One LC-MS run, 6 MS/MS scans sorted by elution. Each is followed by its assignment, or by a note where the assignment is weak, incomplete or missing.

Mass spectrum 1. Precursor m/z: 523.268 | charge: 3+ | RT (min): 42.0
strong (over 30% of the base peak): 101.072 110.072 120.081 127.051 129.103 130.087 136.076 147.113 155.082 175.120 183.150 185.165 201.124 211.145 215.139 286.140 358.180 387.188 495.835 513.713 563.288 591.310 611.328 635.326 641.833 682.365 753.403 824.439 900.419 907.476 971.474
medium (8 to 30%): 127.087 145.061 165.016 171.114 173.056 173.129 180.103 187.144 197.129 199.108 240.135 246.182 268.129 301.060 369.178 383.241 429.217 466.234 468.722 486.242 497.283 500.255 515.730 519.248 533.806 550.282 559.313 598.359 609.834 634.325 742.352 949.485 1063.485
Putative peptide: GDITPLM(ox)AAANGGHVK 99%
Modified residues: oxidation on M7 | Chemical formula: C66H110N20O22S | Explained intensity: 48%
Matched peaks: 147.113 -> y1; 246.182 -> y2; 383.241 -> y3; 497.283 -> y5; 611.328 -> y6; 682.365 -> y7; 753.403 -> y8; 824.439 -> y9; 971.474 -> y10; 486.242 -> y10^2; 591.310 -> y12^2; 641.833 -> y13^2; 173.056 -> b2; 286.140 -> b3; 387.188 -> b4; 129.103 -> y1-H2O; 130.087 -> y1-NH3; 907.476 -> y10-CH4SO; 559.313 -> y12-CH4SO^2; 609.834 -> y13-CH4SO^2; 268.129 -> b3-H2O; 369.178 -> b4-H2O; 466.234 -> b5-H2O; 145.061 -> a2; 358.180 -> internal PLM(ox); 429.217 -> internal PLM(ox)A; 500.255 -> internal PLM(ox)AA; 110.072 -> imm(H)

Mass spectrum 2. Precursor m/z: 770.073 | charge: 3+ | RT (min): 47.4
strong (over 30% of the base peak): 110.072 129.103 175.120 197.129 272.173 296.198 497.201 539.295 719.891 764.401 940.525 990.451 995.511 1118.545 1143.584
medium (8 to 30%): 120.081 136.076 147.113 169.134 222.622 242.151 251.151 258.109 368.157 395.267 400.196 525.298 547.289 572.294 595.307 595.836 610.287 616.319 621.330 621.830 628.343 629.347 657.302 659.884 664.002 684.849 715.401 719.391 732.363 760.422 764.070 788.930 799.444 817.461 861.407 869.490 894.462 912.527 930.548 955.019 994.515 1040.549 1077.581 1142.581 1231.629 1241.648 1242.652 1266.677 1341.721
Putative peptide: RQDIVLSGAHIKEEHC(cam)IFR 99%
Modified residues: carbamidomethylation on C16 | Chemical formula: C100H162N32O29S | Explained intensity: 46%
Matched peaks: 175.120 -> y1; 595.307 -> y4; 732.363 -> y5; 861.407 -> y6; 990.451 -> y7; 1118.545 -> y8; 1231.629 -> y9; 616.319 -> y9^2; 684.849 -> y10^2; 955.019 -> y16^2; 400.196 -> b3; 869.490 -> b8; 940.525 -> b9; 1077.581 -> b10; 539.295 -> b10^2; 595.836 -> b11^2; 659.884 -> b12^2; 788.930 -> b14^2; 715.401 -> b13-H2O^2; 912.527 -> a9; 764.070 -> prec-H2O^3; 764.401 -> prec-NH3^3; 251.151 -> internal HI; 110.072 -> imm(H); 120.081 -> imm(F)

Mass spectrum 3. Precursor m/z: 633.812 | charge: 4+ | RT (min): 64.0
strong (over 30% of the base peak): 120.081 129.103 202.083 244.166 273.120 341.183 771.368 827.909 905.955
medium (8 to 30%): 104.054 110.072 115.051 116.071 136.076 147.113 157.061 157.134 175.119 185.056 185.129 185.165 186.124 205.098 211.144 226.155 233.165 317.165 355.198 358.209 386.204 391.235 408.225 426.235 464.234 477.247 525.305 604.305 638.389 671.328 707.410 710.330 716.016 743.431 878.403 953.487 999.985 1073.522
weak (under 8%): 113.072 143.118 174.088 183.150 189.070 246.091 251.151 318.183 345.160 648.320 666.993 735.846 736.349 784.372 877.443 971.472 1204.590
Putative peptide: SNAIFGMGVLAEHGGHPAQEHFPK via the M+1 peak 90%
Modified residues: none | Chemical formula: C113H167N33O32S | Explained intensity: 73%
Matched peaks: 147.113 -> y1; 244.166 -> y2; 391.235 -> y3; 953.487 -> y8; 477.247 -> y8^2; 1204.590 -> y11; 671.328 -> y12^2; 735.846 -> y13^2; 771.368 -> y14^2; 827.909 -> y15^2; 877.443 -> y16^2; 905.955 -> y17^2; 604.305 -> y17^3; 971.472 -> y18^2; 999.985 -> y19^2; 666.993 -> y19^3; 1073.522 -> y20^2; 716.016 -> y20^3; 202.083 -> b2; 273.120 -> b3; 386.204 -> b4; 129.103 -> y1-H2O; 226.155 -> y2-H2O; 185.056 -> b2-NH3; 174.088 -> a2; 358.209 -> a4; 115.051 -> internal GG; 157.134 -> internal AI-CO; 185.129 -> internal AI; 189.070 -> internal GM; 205.098 -> internal FG; 246.091 -> internal GMG; 318.183 -> internal IFG; 345.160 -> internal GMGV; 710.330 -> internal PAQEHF; 104.054 -> imm(M); 110.072 -> imm(H); 120.081 -> imm(F); 736.349 -> y13^2 isotope

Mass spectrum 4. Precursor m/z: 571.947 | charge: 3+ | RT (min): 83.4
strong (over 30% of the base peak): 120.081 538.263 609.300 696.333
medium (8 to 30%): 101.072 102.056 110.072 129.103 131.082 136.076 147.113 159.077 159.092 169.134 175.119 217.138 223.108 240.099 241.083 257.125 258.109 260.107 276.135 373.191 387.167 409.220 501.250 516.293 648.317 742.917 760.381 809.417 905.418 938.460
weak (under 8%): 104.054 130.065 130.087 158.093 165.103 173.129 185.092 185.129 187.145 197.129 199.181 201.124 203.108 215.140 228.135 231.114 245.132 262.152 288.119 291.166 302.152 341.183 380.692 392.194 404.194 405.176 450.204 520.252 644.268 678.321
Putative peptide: IMQQFQELSAEFSR 99%
Modified residues: none | Chemical formula: C75H116N20O24S | Explained intensity: 72%
Matched peaks: 175.119 -> y1; 262.152 -> y2; 409.220 -> y3; 538.263 -> y4; 609.300 -> y5; 696.333 -> y6; 809.417 -> y7; 938.460 -> y8; 245.132 -> b2; 373.191 -> b3; 501.250 -> b4; 648.317 -> b5; 905.418 -> b7; 158.093 -> y1-NH3; 392.194 -> y3-NH3; 520.252 -> y4-H2O; 678.321 -> y6-H2O; 217.138 -> a2; 131.082 -> internal SA-CO; 159.077 -> internal SA; 173.129 -> internal LS-CO; 201.124 -> internal LS; 240.099 -> internal QE-H2O; 257.125 -> internal QQ; 258.109 -> internal QE; 260.107 -> internal MQ; 276.135 -> internal QF; 288.119 -> internal SAE; 387.167 -> internal FQE-H2O; 404.194 -> internal QQF; 405.176 -> internal FQE; 101.072 -> imm(Q); 102.056 -> imm(E); 104.054 -> imm(M); 120.081 -> imm(F)

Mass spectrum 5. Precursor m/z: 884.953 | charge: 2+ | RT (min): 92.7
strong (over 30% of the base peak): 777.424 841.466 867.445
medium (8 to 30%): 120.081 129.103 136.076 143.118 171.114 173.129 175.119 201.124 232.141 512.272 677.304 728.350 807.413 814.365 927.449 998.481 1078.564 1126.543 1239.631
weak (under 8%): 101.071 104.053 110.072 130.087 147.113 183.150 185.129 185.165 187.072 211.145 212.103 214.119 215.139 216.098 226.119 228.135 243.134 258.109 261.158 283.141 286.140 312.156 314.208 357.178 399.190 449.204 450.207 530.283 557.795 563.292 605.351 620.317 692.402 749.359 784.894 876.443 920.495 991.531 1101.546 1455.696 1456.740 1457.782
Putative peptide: SLLSEIQALHAQMN(deam)GR 90% or SLLSEIQALHAQ(deam)MNGR 10%
Localization is not certain.
Modified residues: deamidation on N14 | Chemical formula: C74H125N23O25S | Explained intensity: 34%
Matched peaks for the leading candidate: 175.119 -> y1; 232.141 -> y2; 677.304 -> y6; 814.365 -> y7; 927.449 -> y8; 998.481 -> y9; 1126.543 -> y10; 1239.631 -> y11; 620.317 -> y11^2; 1455.696 -> y13; 728.350 -> y13^2; 784.894 -> y14^2; 201.124 -> b2; 314.208 -> b3; 530.283 -> b5; 512.272 -> b5-H2O; 173.129 -> a2; 876.443 -> prec-NH3^2; 101.071 -> imm(Q); 104.053 -> imm(M); 110.072 -> imm(H)

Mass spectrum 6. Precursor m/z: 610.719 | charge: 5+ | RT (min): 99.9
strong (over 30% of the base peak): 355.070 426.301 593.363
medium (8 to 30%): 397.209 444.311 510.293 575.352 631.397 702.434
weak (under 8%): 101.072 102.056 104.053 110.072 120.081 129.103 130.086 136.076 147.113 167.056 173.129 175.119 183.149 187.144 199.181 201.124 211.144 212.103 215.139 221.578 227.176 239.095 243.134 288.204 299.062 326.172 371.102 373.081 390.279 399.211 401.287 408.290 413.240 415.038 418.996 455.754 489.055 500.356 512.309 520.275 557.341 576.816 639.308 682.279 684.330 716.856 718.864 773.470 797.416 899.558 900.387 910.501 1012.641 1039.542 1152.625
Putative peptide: ATRPEELLELLGGSHDLDSN(deam)QAAMVLIR 50% or ATRPEELLELLGGSHDLDSNQ(deam)AAMVLIR 35%
Localization is not certain.
Matched peaks for the leading candidate: 175.119 -> y1; 288.204 -> y2; 401.287 -> y3; 500.356 -> y4; 631.397 -> y5; 702.434 -> y6; 773.470 -> y7; 684.330 -> b6; 797.416 -> b7; 399.211 -> b7^2; 910.501 -> b8; 455.754 -> b8^2; 1039.542 -> b9; 520.275 -> b9^2; 1152.625 -> b10; 576.816 -> b10^2; 101.072 -> imm(Q); 102.056 -> imm(E); 104.053 -> imm(M); 110.072 -> imm(H)

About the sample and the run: In terms of species, the sample is from Homo sapiens. The digest was prepared with trypsin. The fragmentation method was HCD.